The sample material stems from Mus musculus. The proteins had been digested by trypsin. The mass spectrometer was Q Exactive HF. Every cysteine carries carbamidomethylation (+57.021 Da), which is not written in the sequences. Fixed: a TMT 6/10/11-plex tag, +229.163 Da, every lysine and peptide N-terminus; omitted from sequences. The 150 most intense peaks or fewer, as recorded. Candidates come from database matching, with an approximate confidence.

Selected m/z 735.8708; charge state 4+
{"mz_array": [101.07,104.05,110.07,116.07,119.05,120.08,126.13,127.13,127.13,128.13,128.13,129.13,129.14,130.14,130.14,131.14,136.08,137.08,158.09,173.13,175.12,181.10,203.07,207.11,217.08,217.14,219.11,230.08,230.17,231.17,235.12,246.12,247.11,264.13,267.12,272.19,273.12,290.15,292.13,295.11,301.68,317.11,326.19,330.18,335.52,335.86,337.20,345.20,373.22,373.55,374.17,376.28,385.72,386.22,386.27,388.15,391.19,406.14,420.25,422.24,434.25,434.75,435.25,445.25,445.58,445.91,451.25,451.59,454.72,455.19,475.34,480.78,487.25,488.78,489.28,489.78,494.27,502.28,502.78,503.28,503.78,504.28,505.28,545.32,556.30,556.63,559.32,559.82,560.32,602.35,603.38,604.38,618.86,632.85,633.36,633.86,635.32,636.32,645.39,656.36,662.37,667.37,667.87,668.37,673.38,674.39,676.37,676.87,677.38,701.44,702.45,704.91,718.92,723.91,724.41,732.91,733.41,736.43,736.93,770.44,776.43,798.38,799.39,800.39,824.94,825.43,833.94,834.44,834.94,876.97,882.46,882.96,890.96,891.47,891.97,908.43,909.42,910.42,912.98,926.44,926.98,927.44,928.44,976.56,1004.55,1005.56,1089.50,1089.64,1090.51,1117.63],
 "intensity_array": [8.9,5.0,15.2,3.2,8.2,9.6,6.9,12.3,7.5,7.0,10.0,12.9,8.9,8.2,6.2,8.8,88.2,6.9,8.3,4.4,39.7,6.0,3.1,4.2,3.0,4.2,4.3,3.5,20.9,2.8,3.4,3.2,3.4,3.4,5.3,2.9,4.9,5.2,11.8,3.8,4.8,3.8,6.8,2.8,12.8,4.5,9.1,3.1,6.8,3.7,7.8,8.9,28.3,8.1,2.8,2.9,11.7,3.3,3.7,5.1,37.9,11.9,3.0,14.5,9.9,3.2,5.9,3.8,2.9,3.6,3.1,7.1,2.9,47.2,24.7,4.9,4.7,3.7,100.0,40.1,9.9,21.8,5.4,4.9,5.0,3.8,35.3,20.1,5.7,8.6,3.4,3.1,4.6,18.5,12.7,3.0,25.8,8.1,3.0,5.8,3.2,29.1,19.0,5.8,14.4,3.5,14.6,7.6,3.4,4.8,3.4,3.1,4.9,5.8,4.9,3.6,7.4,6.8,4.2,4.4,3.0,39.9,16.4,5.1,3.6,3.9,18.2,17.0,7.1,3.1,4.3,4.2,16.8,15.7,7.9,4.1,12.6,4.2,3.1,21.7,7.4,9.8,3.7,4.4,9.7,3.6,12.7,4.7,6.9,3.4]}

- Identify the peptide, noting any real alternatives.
  RSEAPPHIFSISDNAYQYMLTDR (confidence 99%)

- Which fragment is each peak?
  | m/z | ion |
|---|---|
| 175.12 | y1 +R |
| 290.15 | y2 +D |
| 391.19 | y3 +T |
| 635.32 | y5 +ML |
| 798.38 | y6 +Y |
| 926.44 | y7 +Q |
| 1089.50 | y8 +Y |
| 386.27 | b1 +R |
| 602.35 | b3 +SE |
| 301.68 | b3++ |
| 673.38 | b4 +A |
| 337.20 | b4++ |
| 770.44 | b5 +P |
| 385.72 | b5++ |
| 434.25 | b6++ +P |
| 1004.55 | b7 +H |
| 502.78 | b7++ |
| 335.52 | b7+++ |
| 1117.63 | b8 +I |
| 559.32 | b8++ |
| 373.22 | b8+++ |
| 632.85 | b9++ +F |
| 422.24 | b9+++ |
| 676.37 | b10++ +S |
| 451.25 | b10+++ |
| 732.91 | b11++ +I |
| 776.43 | b12++ +S |
| 833.94 | b13++ +D |
| 556.30 | b13+++ |
| 890.96 | b14++ +N |
| 158.09 | y1-NH3 |
| 273.12 | y2-NH3 |
| 374.17 | y3-NH3 |
| 487.25 | y4-NH3 |
| 908.43 | y7-H2O |
| 909.42 | y7-NH3 |
| 454.72 | y7-H2O++ |
| 656.36 | b4-NH3 |
| 494.27 | b7-NH3++ |
| 667.37 | b10-H2O++ |
| 723.91 | b11-H2O++ |
| 824.94 | b13-H2O++ |
| 882.46 | b14-NH3++ |
| 645.39 | a4 |
| 976.56 | a7 |
| 1089.64 | a8 |
| 203.07 | internal SD |
| 217.08 | internal SE |
| 230.08 | internal DN |
| 235.12 | internal PH |
| 264.13 | internal YQ-CO |
| 267.12 | internal YM-CO |
| 292.13 | internal YQ |
| 295.11 | internal YM |
| 317.11 | internal SDN |
| 388.15 | internal SDNA |
| 455.19 | internal YQY |
| 101.07 | Q immonium |
| 104.05 | M immonium |
| 110.07 | H immonium |
| 120.08 | F immonium |
| 136.08 | Y immonium |
| 230.17 | cleaved tag |
| 126.13 | reporter |
| 127.13 | reporter |
| 127.13 | reporter |
| 128.13 | reporter |
| 128.13 | reporter |
| 129.13 | reporter |
| 129.14 | reporter |
| 130.14 | reporter |
| 130.14 | reporter |
| 131.14 | reporter |
| 137.08 | Y immonium M+1 |
| 231.17 | cleaved tag M+1 |
| 335.86 | b7+++ M+1 |
| 373.55 | b8+++ M+1 |
| 386.22 | b5++ M+1 |
| 434.75 | b6++ M+1 |
| 435.25 | b6++ M+2 |
| 451.59 | b10+++ M+1 |
| 503.28 | b7++ M+1 |
| 503.78 | b7++ M+2 |
| 556.63 | b13+++ M+1 |
| 559.82 | b8++ M+1 |
| 560.32 | b8++ M+2 |
| 633.36 | b9++ M+1 |
| 633.86 | b9++ M+2 |
| 636.32 | y5 M+1 |
| 667.87 | b10-H2O++ M+1 |
| 668.37 | b10-H2O++ M+2 |
| 674.39 | b4 M+1 |
| 676.87 | b10++ M+1 |
| 724.41 | b11-H2O++ M+1 |
| 799.39 | y6 M+1 |
| 800.39 | y6 M+2 |
| 825.43 | b13-H2O++ M+1 |
| 834.44 | b13++ M+1 |
| 834.94 | b13++ M+2 |
| 882.96 | b14-NH3++ M+1 |
| 891.47 | b14++ M+1 |
| 891.97 | b14++ M+2 |
| 910.42 | y7-NH3 M+1 |
| 927.44 | y7 M+1 |
| 928.44 | y7 M+2 |
| 1005.56 | b7 M+1 |
| 1090.51 | y8 M+1 |